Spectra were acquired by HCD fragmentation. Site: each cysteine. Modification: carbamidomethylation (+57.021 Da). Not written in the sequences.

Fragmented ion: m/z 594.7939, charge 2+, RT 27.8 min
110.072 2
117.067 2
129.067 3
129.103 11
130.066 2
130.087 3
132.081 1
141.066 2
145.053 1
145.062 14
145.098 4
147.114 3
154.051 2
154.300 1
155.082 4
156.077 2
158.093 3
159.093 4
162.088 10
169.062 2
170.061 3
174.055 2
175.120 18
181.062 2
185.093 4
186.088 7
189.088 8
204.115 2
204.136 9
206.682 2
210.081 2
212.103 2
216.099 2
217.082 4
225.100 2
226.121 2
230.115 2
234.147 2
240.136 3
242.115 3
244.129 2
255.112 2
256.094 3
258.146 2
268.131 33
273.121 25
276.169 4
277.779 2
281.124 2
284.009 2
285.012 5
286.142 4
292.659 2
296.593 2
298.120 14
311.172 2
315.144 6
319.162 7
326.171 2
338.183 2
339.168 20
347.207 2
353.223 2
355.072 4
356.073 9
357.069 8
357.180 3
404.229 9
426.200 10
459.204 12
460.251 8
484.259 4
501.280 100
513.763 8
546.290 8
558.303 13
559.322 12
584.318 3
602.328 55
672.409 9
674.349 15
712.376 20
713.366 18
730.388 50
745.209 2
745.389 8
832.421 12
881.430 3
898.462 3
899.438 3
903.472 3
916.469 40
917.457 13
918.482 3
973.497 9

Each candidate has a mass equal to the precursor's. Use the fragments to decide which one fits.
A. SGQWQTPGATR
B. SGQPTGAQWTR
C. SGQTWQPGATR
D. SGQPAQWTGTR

Chosen: A (SGQWQTPGATR).

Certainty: 99%
Peak labels:
501.280 → y5
602.328 → y6
730.388 → y7
916.469 → y8
273.121 → b3
712.376 → y7-H2O
713.366 → y7-NH3
175.120 → y1
145.062 → b2
459.204 → b4
404.229 → y4
513.763 → y9-H2O^2
186.088 → GQ internal
315.144 → QW internal
155.082 → PG internal
159.093 → W immonium
276.169 → y2
484.259 → y5-NH3
584.318 → y6-H2O
899.438 → y8-NH3
256.094 → b3-NH3
898.462 → y8-H2O
158.093 → y1-NH3
129.067 → GA internal
347.207 → y3
117.067 → a2
226.121 → PGA internal
230.115 → QT internal
255.112 → b3-H2O
212.103 → QT-H2O internal